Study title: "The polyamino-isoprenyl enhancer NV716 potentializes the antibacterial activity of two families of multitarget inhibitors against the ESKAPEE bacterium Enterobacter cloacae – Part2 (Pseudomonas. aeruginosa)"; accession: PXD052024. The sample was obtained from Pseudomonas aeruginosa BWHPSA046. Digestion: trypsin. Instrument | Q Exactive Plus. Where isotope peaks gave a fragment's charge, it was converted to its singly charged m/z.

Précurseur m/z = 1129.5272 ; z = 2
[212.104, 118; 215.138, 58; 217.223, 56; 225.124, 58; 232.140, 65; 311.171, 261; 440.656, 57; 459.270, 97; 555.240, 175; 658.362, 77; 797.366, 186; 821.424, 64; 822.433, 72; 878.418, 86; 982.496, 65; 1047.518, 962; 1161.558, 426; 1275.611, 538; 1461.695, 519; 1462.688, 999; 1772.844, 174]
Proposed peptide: ELEDPNVWNNPEYAQNLGR (0.90)
Molecular formula: C98H144N28O34
Calculated mass: 2257.0400 Da
Share of listed intensity explained: 67%
Backbone bonds with an ion: 8 of 18
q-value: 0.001
Source protein: Peptide chain release factor 2 (prfB, A0A2R4B316)
Location: 39-57
Organism: Pseudomonas aeruginosa
Order not fixed by the main ion series: E1-V7, P11-E12, A14-Q15, N16-L17, G18-R19
Matched peaks:
212.104 int PN
215.138 a2
225.124 b2-18
232.140 y2
311.171 int PNV
459.270 y4
658.362 y6
797.366 b7
821.424 y7
1047.518 y9
1161.558 y10
1275.611 y11
1461.695 y12